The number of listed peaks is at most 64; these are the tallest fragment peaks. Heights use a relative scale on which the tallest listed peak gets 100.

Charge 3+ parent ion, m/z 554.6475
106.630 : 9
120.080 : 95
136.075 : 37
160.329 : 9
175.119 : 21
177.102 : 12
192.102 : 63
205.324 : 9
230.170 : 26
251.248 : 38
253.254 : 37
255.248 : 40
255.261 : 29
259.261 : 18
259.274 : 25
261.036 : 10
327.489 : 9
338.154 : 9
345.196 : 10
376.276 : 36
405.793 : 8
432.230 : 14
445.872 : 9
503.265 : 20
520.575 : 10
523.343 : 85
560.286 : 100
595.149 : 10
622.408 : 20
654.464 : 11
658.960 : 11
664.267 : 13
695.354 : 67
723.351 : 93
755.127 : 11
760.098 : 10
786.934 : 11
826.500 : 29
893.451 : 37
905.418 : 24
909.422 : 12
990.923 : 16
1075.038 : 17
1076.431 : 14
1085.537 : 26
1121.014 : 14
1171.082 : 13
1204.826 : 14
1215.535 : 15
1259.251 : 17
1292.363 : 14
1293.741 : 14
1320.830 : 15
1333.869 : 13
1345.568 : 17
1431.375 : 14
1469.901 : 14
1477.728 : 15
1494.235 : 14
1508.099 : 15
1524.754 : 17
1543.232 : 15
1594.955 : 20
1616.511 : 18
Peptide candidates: {"(tmt)-DSAGYIGFVFK(tmt)": "firm"}
Elemental formula: C74[13C]8H122N14[15N]2O20 | Precursor error: -1.4 ppm | Backbone bonds with an ion: 10 of 10 | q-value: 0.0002 | From protein: Syntenin-1 (MGAL_10B005038, A0A8B6GFB3) | Position in protein: 206-216 | Protein's organism: Mytilus galloprovincialis | Order not fixed by the main ion series: none
Assigned peaks: imm. F (120.080) | imm. Y (136.075) | intact tag (230.170) | b1 (345.196) | y1 (376.276) | b2 (432.230) | b3 (503.265) | y2 (523.343) | b4 (560.286) | y3 (622.408) | a5 (695.354) | b5 (723.351) | y5 (826.500) | b7 (893.451)

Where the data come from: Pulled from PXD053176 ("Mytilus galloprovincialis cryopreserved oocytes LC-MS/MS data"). Organism of origin: Mytilus galloprovincialis. Conditions of this sample: material: oocytes; multiplexed conditions: seawater control, DMSO 1.5 M, ethylene glycol 1.5 M, each cryoprotectant with flash freezing or monitored slow freezing; fraction: 6. The protease used was trypsin. MS instrument: LTQ Orbitrap Elite.